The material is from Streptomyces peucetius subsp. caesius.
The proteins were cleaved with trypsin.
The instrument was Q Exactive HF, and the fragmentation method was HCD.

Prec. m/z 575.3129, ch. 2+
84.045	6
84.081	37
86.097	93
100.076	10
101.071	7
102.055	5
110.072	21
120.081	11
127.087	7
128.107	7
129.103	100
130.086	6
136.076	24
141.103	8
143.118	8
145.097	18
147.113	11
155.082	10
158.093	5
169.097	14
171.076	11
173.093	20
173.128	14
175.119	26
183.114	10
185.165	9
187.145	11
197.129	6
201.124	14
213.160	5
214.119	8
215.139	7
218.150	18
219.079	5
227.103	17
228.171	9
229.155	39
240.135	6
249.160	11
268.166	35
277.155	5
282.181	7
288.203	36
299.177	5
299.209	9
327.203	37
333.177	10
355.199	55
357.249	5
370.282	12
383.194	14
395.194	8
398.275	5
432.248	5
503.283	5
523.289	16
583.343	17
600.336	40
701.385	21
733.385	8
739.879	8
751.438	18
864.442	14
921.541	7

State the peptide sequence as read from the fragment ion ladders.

Given a precursor m/z of 575.3129 and a charge of 2+, the neutral mass equals 1148.611 Da.

From a start of water plus a proton (19.018), the y ions read from the C-terminal end:
y1 147.113: +128.095 = K
y2 218.150: +71.037 = A
y3 333.177: +115.027 = D
y4 432.248: +99.071 = V
y5 503.283: +71.035 = A
y6 600.336: +97.053 = P
y7 701.385: +101.049 = T
y8 864.442: +163.057 = Y
The last y ion falls 285.18 short of MH+, which corresponds to a gap, left open

The steps fix [gap 285.18]YTPAVDAK, where a mass stands for residues that they leave open.

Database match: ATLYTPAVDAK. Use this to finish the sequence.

285.18: ATL, 285.169 by calculation
Total: 1148.608 Da calculated, 1148.611 Da from the precursor.

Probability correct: 99%
Marked peaks:
129.103: y1-H2O
86.097: L/I immonium
600.336: y6
84.081: K-NH3 immonium
268.166: b3-H2O
136.076: Y immonium
701.385: y7
173.093: b2
218.150: y2
145.097: a2
864.442: y8
383.194: internal-PAVD
201.124: y2-NH3
147.113: y1
155.082: b2-H2O
333.177: y3
130.086: y1-NH3
503.283: y5
432.248: y4